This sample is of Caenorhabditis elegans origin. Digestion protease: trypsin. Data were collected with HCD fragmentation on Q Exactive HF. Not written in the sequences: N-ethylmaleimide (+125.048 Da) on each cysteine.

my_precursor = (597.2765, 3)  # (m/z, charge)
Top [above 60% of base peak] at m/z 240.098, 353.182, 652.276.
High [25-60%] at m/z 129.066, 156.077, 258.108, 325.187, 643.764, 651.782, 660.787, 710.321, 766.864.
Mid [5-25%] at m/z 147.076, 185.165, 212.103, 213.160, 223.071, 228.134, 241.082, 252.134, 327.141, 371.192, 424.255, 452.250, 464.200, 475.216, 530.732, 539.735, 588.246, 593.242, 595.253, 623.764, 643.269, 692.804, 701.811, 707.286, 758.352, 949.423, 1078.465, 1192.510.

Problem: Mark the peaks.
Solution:
652.276  y10-17^2+
240.098  b2-18
353.182  b3-18
156.077  y1
258.108  b2
710.321  y11^2+
651.782  y10-18^2+
660.787  y10^2+
766.864  y12^2+
707.286  y6
464.200  y4
327.141  y3
185.165  internal LV-28
1192.510  y9
701.811  y11-17^2+
371.192  b3
588.246  y9-17^2+
949.423  y7
475.216  y7^2+
228.134  internal VQ
758.352  y12-17^2+
241.082  b2-17
539.735  y8^2+
213.160  internal LV
452.250  b4-18
1078.465  y8
593.242  y5
530.732  y8-18^2+

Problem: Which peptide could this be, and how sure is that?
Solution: EQLVQNEK(gg)NEHGNH (confidence 99%)